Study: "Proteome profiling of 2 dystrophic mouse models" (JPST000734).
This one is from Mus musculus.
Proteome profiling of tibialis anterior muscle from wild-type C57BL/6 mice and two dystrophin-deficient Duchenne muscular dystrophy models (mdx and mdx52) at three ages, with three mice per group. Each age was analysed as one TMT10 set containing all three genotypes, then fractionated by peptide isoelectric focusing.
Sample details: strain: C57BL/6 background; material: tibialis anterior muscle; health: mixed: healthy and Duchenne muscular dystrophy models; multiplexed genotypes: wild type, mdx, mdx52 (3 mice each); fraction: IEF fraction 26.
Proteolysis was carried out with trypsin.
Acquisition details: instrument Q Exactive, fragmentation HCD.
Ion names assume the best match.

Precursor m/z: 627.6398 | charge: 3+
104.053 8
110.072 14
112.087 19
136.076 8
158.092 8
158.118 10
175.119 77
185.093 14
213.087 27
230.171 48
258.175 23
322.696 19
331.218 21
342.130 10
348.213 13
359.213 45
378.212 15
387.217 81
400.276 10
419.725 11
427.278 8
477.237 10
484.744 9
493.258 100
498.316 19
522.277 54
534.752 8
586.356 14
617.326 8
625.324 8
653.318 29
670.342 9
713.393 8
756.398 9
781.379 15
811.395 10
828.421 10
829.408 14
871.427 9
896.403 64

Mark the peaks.
175.119 = y1+, 331.218 = y2+, 258.175 = y4++, 322.696 = y5++, 387.217 = y6++, 493.258 = y8++, 359.213 = b1+, 522.277 = b2+, 653.318 = b3+, 781.379 = b4+, 896.403 = b5+, 158.092 = y1-NH3+, 427.278 = y3-NH3+, 498.316 = y4-NH3+, 756.398 = y6-NH3+, 378.212 = y6-H2O++, 871.427 = y7-NH3+, 484.744 = y8-NH3++, 625.324 = a3+, 185.093 = DP-CO internal, 213.087 = DP internal, 342.130 = PDE internal, 104.053 = imm(M), 112.087 = imm(R-NH3), 136.076 = imm(Y), 230.171 = whole tag

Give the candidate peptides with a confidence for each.
* (tmt)-EYMQDPDEEALRR | 99%